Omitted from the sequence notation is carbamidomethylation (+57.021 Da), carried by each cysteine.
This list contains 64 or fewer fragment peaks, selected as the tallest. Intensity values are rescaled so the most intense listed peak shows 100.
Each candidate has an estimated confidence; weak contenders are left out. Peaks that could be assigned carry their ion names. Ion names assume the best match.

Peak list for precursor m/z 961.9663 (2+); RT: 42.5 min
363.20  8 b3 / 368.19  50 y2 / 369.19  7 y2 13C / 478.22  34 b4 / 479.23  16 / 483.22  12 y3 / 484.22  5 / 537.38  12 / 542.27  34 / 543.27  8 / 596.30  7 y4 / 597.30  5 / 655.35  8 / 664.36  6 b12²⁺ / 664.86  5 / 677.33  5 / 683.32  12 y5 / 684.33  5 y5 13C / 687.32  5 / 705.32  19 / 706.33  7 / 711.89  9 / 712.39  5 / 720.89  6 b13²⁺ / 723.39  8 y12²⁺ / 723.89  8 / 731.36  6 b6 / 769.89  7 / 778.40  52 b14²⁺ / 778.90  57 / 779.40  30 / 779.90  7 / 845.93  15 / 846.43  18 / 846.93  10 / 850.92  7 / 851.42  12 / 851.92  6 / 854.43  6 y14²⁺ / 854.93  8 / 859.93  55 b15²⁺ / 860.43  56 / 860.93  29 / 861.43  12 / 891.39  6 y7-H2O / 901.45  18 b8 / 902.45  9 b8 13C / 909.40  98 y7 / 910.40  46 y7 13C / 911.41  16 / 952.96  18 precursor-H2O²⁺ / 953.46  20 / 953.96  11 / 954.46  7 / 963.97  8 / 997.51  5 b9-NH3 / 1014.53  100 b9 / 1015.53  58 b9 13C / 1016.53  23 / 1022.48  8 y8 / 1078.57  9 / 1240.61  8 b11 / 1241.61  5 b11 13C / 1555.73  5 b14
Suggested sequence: TNFDPRGLLPESLDYW
Est. probability: 99%
Could also be: none
Molecular formula: C89H127N21O27
Calculated monoisotopic mass: 1921.9210 Da
Precursor mass error: -1.5 ppm
Bonds covered: 11 of 15
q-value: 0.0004
From protein: Carbonic anhydrase 2 (CA2, P00918)
Position in protein: 176-191
Species: Homo sapiens
Order not shown by the fragments: T1-N2, P5-R6, G7-L8, P10-E11

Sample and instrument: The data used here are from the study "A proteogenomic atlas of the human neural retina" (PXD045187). The sample analysed here came from Homo sapiens. Sample details: material: neural retina; clinical group: healthy (no visual impairment). The digest was prepared with chymotrypsin. MS used: timsTOF Pro 2. Fragment m/z values are accurate only to about 0.5.